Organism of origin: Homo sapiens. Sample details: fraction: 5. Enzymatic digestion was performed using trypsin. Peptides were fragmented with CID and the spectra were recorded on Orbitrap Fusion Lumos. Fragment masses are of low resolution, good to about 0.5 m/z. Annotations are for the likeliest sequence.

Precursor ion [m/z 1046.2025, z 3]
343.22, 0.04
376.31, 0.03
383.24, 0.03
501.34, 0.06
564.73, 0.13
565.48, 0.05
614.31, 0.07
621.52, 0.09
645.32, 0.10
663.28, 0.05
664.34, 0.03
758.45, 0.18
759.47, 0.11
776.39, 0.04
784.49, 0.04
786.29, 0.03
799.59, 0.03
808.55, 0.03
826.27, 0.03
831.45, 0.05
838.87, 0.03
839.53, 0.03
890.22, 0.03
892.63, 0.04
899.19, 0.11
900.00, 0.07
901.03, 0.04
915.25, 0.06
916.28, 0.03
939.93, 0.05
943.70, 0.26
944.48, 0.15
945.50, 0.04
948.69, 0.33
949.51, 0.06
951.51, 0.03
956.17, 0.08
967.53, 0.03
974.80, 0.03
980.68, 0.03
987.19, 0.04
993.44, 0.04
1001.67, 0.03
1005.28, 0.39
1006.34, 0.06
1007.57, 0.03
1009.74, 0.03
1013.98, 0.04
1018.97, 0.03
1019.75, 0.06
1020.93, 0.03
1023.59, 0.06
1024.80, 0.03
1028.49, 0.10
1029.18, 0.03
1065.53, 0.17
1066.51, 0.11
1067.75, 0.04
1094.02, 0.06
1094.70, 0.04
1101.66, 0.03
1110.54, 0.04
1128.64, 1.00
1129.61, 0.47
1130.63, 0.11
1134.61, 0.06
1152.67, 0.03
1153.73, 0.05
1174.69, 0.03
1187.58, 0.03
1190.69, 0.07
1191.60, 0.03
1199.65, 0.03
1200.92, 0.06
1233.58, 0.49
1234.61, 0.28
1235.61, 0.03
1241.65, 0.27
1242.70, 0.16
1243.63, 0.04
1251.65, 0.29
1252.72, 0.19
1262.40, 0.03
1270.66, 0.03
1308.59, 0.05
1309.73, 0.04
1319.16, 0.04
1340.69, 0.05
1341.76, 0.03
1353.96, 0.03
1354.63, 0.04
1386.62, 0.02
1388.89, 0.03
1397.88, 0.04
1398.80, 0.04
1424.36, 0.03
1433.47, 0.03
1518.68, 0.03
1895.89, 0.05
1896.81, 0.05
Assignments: {"y3 +APR": 343.22, "y5 +AS": 501.34, "y6 +I": 614.31, "y8 +GI": 784.49, "y9 +C(cam)": 944.48, "y11 +PS": 1128.64, "y11 2+": 564.73, "y12 +L": 1241.65, "y12 2+": 621.52, "y13 +V": 1340.69, "y18 2+": 943.70, "b7": 1065.53, "b8 +S": 1152.67, "b9 +V": 1251.65, "b10 +G": 1308.59, "b12 +PI": 1518.68, "b14 2+ +DY": 899.19, "b15 +V": 1895.89, "b15 2+": 948.69, "b16 2+ +L": 1005.28, "b24 2+": 1397.88, "y11-H2O": 1110.54, "y20-NH3 2+": 1028.49, "b7-H3PO4": 967.53, "b8-H2O": 1134.61, "b9-H3PO4": 1153.73, "b9-H2O": 1233.58, "b16-H3PO4 2+": 956.17, "y9 isotope": 945.50, "b7 isotope": 1066.51, "y11 isotope": 1129.61, "y12 isotope": 1242.70, "b9 isotope": 1252.72, "y13 isotope": 1341.76, "b15 isotope": 1896.81}
Likeliest peptide: (tmt)-QLANS(ph)LESVGPIDYVLPSC(cam)GIIASAPR
Certainty: 95%
Modified residues: a TMT 6/10/11-plex tag on the N-terminus, phosphorylation on S5 and carbamidomethylation on C19 | Elemental formula: C132[13C]4H224N34[15N]O45PS | Mass error: -0.7 ppm | Matched intensity: 64% | Bonds covered: 13 of 26 | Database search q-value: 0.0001 | Taxon: Homo sapiens | Order not fixed by the main ion series: Q1-E7, P11-I12, D13-Y14, P17-S18, G20-I21, A23-S24, A25-R27